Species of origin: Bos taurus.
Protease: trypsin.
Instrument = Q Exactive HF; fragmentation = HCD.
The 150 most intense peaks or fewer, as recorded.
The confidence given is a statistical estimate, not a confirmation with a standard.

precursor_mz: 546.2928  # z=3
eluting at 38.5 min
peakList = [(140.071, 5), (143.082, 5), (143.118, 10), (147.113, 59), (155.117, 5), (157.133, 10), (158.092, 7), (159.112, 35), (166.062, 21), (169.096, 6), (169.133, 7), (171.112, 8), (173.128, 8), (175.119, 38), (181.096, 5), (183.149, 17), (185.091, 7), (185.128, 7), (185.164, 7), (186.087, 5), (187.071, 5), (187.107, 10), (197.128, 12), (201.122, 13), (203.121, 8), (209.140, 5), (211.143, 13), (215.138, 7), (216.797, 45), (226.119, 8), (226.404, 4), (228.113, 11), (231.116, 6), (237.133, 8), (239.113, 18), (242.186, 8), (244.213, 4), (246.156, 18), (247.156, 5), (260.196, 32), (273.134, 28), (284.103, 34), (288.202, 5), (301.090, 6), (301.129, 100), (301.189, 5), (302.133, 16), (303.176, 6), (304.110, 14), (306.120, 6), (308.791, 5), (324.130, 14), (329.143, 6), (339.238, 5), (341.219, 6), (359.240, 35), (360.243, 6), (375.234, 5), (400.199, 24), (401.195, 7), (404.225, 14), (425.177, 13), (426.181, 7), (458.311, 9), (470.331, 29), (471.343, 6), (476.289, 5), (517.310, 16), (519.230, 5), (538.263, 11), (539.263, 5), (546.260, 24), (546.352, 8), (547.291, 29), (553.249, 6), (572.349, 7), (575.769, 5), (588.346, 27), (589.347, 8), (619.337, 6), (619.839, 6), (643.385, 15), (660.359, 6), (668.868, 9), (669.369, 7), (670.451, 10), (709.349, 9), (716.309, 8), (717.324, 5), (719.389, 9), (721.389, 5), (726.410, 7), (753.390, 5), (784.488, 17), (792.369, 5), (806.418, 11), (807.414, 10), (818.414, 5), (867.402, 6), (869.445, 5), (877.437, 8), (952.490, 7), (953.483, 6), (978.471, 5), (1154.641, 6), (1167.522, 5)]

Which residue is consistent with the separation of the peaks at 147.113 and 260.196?
A difference of 113.083 is observed; it matches leucine or isoleucine (L/I), residue mass 113.084.

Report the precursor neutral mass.
Mass (neutral) 1635.857 Da, computed as (m/z − 1.00728) × 3.

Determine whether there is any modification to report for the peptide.
No, none to report.

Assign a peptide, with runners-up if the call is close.
YHVMANHNSLPILK
Certainty: 99%
Also possible: none

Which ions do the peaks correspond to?
147.113 → y1
242.186 → y2-H2O
260.196 → y2
273.134 → a2
301.129 → b2
302.133 → b2+i
400.199 → b3
470.331 → y4
619.337 → y11^2
619.839 → y11^2+i
660.359 → y12-NH3^2
668.868 → y12^2
669.369 → y12^2+i
670.451 → y6
716.309 → b6
784.488 → y7
1167.522 → b10
Likely co-fragmented peptide: SVEDAQEASMALTQR/3 at m/z 545.93, with y1 175.119, b2 187.107, y2 303.176, y3 404.225, y4 517.310, y5 588.346, y7 806.418